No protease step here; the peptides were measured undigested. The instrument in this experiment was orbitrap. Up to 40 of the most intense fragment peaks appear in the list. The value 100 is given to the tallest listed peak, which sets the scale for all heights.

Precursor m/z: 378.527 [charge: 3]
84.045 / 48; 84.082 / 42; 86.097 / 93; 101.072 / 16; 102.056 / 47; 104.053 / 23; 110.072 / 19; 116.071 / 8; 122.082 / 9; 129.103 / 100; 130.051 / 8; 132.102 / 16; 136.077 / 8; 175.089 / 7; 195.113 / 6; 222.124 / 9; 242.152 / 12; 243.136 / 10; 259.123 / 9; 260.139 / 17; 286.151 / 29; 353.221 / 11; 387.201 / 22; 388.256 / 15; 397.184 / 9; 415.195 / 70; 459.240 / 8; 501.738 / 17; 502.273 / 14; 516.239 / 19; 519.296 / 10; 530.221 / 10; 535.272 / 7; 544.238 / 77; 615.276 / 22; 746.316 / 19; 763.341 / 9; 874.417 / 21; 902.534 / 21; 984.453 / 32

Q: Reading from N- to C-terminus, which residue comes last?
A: Residue: leucine or isoleucine (L/I).

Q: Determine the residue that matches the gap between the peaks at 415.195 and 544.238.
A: A residue mass of 129.043, that of glutamate (E), matches the observed gap of 129.043.

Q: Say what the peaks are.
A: 132.10 [y1], 388.26 [y3], 519.30 [y4], 286.15 [b2], 415.20 [b3], 544.24 [b4], 615.28 [b5], 746.32 [b6], 874.42 [b7], 501.74 [b8^2+], 242.15 [y2-18], 243.14 [y2-17], 502.27 [y4-17], 397.18 [b3-18], 984.45 [b8-18], 387.20 [a3], 516.24 [a4], 459.24 [int(AMKQ)], 84.05 [imm. E-18], 84.08 [imm. K-17], 86.10 [imm. L/I], 101.07 [imm. Q], 102.06 [imm. E], 104.05 [imm. M]

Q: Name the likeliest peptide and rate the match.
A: REEEAMKQI, confident

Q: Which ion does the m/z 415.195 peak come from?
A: Identity of m/z 415.195: b3 - the first 3 residues (REE), charge 1+.

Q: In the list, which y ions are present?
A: y1, y3 and y4.